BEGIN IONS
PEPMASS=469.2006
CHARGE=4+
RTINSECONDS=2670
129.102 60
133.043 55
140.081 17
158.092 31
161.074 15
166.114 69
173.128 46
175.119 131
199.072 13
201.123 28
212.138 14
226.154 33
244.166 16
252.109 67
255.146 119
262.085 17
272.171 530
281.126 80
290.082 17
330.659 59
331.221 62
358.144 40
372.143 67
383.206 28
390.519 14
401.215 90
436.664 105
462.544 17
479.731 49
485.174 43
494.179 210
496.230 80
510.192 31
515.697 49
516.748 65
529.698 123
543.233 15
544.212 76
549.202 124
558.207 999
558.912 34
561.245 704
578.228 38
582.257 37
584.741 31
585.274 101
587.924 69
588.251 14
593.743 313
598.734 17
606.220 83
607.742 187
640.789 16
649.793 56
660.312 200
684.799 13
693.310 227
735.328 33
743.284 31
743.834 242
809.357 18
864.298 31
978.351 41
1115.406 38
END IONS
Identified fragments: 175.119 is y1; 272.171 is y2; 401.215 is y3; 561.245 is y4; 281.126 is y4²⁺; 660.312 is y5; 330.659 is y5²⁺; 252.109 is b2; 606.220 is b5; 743.284 is b6; 372.143 is b6²⁺; 436.664 is b7²⁺; 494.179 is b8²⁺; 529.698 is b9²⁺; 1115.406 is b10; 558.207 is b10²⁺; 607.742 is b11²⁺; 158.092 is y1-NH3; 255.146 is y2-NH3; 383.206 is y3-H2O; 543.233 is y4-H2O; 485.174 is b8-H2O²⁺; 549.202 is b10-H2O²⁺; 598.734 is b11-H2O²⁺; 578.228 is a5; 262.085 is internal C(cam)E-CO; 290.082 is internal C(cam)E; 133.043 is imm C(cam)
Top hit: HNC(cam)GHHEDAGVVC(cam)EPR
Probability correct: 99%
Molecular formula: C74H112N28O26S2
Calculated monoisotopic mass: 1872.7744 Da
Precursor mass error: -0.6 ppm
Explained intensity: 67%
Backbone bonds with an ion: 12 of 15
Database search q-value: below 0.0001
Taxon: Nematostella vectensis
Measured neutral mass: 1872.773 Da
Order not fixed by the main ion series: H1-N2, C3-H5

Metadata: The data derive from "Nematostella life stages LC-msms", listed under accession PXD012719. Source species: Nematostella vectensis. Protease used: trypsin. Acquisition details: instrument Q Exactive, fragmentation HCD.